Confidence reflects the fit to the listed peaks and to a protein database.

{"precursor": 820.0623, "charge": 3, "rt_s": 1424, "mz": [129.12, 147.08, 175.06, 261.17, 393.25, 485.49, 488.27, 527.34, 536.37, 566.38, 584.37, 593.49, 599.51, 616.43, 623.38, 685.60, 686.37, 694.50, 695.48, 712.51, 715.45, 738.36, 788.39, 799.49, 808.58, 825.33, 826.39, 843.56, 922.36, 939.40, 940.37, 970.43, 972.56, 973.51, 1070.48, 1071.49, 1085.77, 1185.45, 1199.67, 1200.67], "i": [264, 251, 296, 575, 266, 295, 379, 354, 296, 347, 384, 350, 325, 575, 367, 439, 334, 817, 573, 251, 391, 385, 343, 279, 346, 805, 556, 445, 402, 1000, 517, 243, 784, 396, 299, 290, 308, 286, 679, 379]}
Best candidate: SSNFQTHNNTQGGLEQVQNINK - almost certain
Monoisotopic mass: 2457.1633 Da
Intensity explained: 44%
Backbone bonds with an ion: 9 of 21
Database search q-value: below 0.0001
Source protein: Methylcytosine dioxygenase TET2 (Tet2, Q4JK59)
Location: 746-767
Observed mass: 2457.165 Da
Residues the ladder does not order: N3-T10, G12-L14, N19-I20, N21-K22
Interpreted peaks:
y1-H2O: 129.12
y1 or a2: 147.08
b2: 175.06
y2: 261.17
y4: 488.27
a5: 536.37
b10²⁺: 566.38
y5: 616.43
y6: 715.45
b15-H2O²⁺: 799.49
b15²⁺: 808.58
y7: 843.56
b17²⁺: 922.36
y8: 972.56
y8 iso1: 973.51
y19²⁺ or y9: 1085.77
y11: 1199.67
y11 iso1: 1200.67

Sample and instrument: The sample comes from Mus musculus. The sample: strain: TX1072 female embryonic stem cell line or derived clone; material: embryonic stem cell nuclear extract; extract: anti-FLAG immunoprecipitation, on-bead digest. Digestion of the proteins employed trypsin. Fragment spectra were generated by HCD and measured on Orbitrap Fusion. Fragment masses are of low resolution, good to about 0.5 m/z.